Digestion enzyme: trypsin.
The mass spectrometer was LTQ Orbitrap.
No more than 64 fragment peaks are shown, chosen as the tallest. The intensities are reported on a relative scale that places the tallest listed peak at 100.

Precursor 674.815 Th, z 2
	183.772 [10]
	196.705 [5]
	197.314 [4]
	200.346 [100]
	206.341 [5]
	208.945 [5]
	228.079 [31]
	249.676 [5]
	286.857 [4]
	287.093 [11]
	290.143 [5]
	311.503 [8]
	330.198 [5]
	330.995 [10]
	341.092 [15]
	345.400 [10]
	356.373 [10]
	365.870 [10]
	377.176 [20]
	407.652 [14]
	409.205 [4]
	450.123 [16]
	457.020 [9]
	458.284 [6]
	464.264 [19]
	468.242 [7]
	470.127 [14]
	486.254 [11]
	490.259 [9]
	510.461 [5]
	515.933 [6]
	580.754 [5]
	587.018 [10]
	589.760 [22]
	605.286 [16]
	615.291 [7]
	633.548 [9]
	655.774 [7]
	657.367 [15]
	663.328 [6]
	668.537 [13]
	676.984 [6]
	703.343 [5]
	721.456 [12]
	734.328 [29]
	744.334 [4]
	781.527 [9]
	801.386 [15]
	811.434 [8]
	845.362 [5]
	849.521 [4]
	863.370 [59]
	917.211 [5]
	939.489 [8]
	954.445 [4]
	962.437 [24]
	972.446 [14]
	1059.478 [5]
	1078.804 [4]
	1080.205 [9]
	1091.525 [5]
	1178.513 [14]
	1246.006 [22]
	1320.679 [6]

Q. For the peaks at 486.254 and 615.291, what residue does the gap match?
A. A residue mass of 129.043, that of glutamate (E), matches the observed gap of 129.037.

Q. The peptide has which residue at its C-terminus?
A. Arginine (R)

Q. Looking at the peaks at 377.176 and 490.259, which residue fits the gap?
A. A difference of 113.083 is observed; it matches leucine or isoleucine (L/I), residue mass 113.084.

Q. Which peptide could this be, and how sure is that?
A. {"GISQ[Deamidated]VEEDLSDR": "fairly high, 95%"}

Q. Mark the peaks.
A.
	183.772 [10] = ?
	196.705 [5] = ?
	197.314 [4] = ?
	200.346 [100] = ?
	206.341 [5] = ?
	208.945 [5] = ?
	228.079 [31] = ?
	249.676 [5] = ?
	286.857 [4] = ?
	287.093 [11] = ?
	290.143 [5] = y(2)
	311.503 [8] = ?
	330.198 [5] = ?
	330.995 [10] = ?
	341.092 [15] = ?
	345.400 [10] = ?
	356.373 [10] = ?
	365.870 [10] = ?
	377.176 [20] = y(3)
	407.652 [14] = ?
	409.205 [4] = ?
	450.123 [16] = ?
	457.020 [9] = ?
	458.284 [6] = ?
	464.264 [19] = ?
	468.242 [7] = b(5)-H2O
	470.127 [14] = ?
	486.254 [11] = b(5)
	490.259 [9] = y(4)
	510.461 [5] = ?
	515.933 [6] = ?
	580.754 [5] = y(10)-H2O²⁺
	587.018 [10] = ?
	589.760 [22] = y(10)²⁺
	605.286 [16] = y(5)
	615.291 [7] = b(6)
	633.548 [9] = ?
	655.774 [7] = ?
	657.367 [15] = ?
	663.328 [6] = ?
	668.537 [13] = ?
	676.984 [6] = ?
	703.343 [5] = ?
	721.456 [12] = ?
	734.328 [29] = y(6)
	744.334 [4] = b(7)
	781.527 [9] = ?
	801.386 [15] = ?
	811.434 [8] = ?
	845.362 [5] = y(7)-H2O
	849.521 [4] = ?
	863.370 [59] = y(7)
	917.211 [5] = ?
	939.489 [8] = ?
	954.445 [4] = b(9)-H2O
	962.437 [24] = y(8)
	972.446 [14] = b(9)
	1059.478 [5] = b(10)
	1078.804 [4] = ?
	1080.205 [9] = ?
	1091.525 [5] = ?
	1178.513 [14] = y(10)
	1246.006 [22] = ?
	1320.679 [6] = ?

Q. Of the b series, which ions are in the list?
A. b5, b6, b7, b9 and b10.

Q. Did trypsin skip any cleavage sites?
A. Missed sites: 0.

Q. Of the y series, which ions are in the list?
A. y2, y3, y4, y5, y6, y7, y8 and y10.

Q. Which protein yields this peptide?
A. Paralytic peptide (BmPP, Q95YI2), residues 35 to 46.